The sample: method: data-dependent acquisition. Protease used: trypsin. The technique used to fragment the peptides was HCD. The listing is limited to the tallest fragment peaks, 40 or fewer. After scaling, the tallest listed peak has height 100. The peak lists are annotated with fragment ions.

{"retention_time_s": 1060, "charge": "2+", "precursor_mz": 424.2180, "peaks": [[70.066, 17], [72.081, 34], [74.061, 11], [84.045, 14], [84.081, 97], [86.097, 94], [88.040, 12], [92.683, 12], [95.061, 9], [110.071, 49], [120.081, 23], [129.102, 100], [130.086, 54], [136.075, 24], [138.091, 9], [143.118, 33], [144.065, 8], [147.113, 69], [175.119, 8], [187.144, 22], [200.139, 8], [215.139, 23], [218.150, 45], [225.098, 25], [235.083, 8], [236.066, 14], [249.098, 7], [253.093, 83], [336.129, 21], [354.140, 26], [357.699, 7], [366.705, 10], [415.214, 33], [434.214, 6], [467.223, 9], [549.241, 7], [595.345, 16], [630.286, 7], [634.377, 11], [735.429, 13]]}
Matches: unidentified
Observed mass: 846.421 Da